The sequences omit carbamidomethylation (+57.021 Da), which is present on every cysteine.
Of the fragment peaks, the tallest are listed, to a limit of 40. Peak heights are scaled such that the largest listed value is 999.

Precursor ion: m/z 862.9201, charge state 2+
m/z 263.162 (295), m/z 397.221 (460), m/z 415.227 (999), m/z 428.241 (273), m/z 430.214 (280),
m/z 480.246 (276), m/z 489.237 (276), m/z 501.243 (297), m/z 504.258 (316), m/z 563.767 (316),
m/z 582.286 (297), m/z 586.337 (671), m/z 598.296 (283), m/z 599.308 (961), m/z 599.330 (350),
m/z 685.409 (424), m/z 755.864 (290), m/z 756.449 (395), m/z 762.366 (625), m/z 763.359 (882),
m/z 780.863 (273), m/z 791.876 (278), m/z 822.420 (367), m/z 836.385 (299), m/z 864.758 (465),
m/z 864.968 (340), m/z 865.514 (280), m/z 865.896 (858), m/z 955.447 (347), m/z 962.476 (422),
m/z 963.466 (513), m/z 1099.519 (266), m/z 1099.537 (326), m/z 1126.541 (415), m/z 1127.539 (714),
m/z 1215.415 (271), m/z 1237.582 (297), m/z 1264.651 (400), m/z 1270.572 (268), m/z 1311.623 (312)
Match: SKCLHHSIYPSPGNK
How sure: highly likely, 90%
Mods: only the fixed ones
Share of listed intensity explained: 38%
Cleavages seen: 6 of 14
Stretches of unproven order: S1-L4, S7-I8, P10-S11, P12-K15
Peaks accounted for:
415.227	y4
599.308	y6
762.366	y7
962.476	y9
1099.537	y10
489.237	b4
763.359	b6
963.466	b8
1126.541	b9
563.767	b9(2+)
582.286	y6-17
780.863	b14-18(2+)

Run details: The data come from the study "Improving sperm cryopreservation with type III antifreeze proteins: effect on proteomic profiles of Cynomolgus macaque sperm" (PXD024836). The sample: organism: Macaca fascicularis; material: sperm. The peptides result from digestion with trypsin. The instrument was timsTOF Pro.